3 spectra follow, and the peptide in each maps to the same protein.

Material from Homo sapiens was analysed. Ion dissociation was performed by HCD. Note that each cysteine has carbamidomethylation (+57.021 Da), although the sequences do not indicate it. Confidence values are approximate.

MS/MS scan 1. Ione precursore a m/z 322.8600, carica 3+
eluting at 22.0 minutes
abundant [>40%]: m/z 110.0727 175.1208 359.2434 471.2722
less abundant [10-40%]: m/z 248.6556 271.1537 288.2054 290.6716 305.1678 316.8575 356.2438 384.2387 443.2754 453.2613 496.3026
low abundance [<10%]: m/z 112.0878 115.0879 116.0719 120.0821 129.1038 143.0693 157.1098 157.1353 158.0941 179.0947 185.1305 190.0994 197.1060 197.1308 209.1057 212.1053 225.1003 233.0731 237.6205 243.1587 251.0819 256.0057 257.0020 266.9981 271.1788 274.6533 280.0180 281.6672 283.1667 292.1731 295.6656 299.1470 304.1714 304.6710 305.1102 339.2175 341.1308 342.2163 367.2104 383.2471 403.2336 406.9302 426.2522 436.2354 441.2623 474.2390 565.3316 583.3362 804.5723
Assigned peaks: {"y1": 175.1208, "y2": 288.2054, "y3": 359.2434, "y4": 496.3026, "y4^2": 248.6556, "y5": 583.3362, "y5^2": 292.1731, "b3": 271.1537, "b4": 384.2387, "b5": 471.2722, "b6^2": 304.6710, "y1-H2O": 157.1098, "y1-NH3": 158.0941, "y2-NH3": 271.1788, "y3-NH3": 342.2163, "y5-H2O": 565.3316, "y5-H2O^2": 283.1667, "b2-NH3": 197.1060, "b4-NH3": 367.2104, "b5-H2O": 453.2613, "b6-H2O^2": 295.6656, "a3": 243.1587, "a4": 356.2438, "a5": 443.2754, "parent-H2O^3": 316.8575, "int. AL-CO": 157.1353, "int. AL": 185.1305, "int. HA": 209.1057, "int. SH": 225.1003, "immonium H": 110.0727, "immonium R-NH3": 112.0878}
Plausible peptides:
* RGGLSHALR: near certain

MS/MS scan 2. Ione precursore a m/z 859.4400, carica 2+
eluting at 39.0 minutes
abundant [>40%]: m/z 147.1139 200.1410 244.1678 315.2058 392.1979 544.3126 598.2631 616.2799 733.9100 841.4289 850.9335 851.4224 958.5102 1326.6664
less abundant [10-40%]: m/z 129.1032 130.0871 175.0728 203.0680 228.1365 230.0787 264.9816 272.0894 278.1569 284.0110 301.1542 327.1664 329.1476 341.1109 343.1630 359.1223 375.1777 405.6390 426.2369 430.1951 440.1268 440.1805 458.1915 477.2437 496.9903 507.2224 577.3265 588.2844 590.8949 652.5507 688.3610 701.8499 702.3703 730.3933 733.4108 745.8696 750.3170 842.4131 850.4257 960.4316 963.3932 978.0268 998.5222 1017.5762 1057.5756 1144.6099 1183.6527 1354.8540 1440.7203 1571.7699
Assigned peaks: {"y1": 147.1139, "y2": 244.1678, "y3": 315.2058, "y5": 544.3126, "y6": 730.3933, "y8": 958.5102, "y9": 1057.5756, "y10": 1144.6099, "y1-H2O": 129.1032, "y1-NH3": 130.0871, "y4-NH3": 426.2369, "y7-H2O": 841.4289, "y7-NH3": 842.4131, "parent-NH3^2": 850.9335, "int. TQA": 301.1542}
Plausible peptides:
* RKDSSSVVEWTQAPK: very likely
Another precursor seems to contribute: NIDSEGRILNVDNMK/2 at m/z 859.43, with b2 228.1365, y2 278.1569, b3 343.1630, y3 392.1979, b4 430.1951, b12 1326.6664, b13 1440.7203, b14 1571.7699

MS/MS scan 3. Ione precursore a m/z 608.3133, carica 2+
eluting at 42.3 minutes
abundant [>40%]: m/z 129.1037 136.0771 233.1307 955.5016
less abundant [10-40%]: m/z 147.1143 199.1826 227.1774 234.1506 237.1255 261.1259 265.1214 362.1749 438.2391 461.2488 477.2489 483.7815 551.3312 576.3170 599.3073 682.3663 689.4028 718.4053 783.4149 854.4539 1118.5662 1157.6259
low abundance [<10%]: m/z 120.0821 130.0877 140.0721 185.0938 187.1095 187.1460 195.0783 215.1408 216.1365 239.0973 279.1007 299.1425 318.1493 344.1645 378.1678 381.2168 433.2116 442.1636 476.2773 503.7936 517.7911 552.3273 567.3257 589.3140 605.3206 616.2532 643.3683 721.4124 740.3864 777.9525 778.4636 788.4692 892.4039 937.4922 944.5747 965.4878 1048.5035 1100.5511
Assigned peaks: {"y1": 147.1143, "y3": 381.2168, "y4": 438.2391, "y6": 682.3663, "y7": 783.4149, "y8": 854.4539, "y9": 955.5016, "y10": 1118.5662, "b2": 261.1259, "b3": 362.1749, "b4": 433.2116, "y1-H2O": 129.1037, "y1-NH3": 130.0877, "y2-H2O": 216.1365, "y9-H2O": 937.4922, "y10-H2O": 1100.5511, "b3-H2O": 344.1645, "a2": 233.1307, "parent-H2O^2": 599.3073, "int. YT-CO": 237.1255, "int. YT": 265.1214, "immonium F": 120.0821, "immonium Y": 136.0771}
Plausible peptides:
* PYTATMIGFSK: near certain

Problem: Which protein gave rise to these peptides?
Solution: TBC1 domain family member 15 (TBC1D15, Q8TC07).

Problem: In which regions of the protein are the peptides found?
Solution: RKDSSSVVEWTQAPK (67-81), PYTATMIGFSK (242-252), RGGLSHALR (344-352).

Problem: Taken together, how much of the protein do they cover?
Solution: 35/691 residues (5%).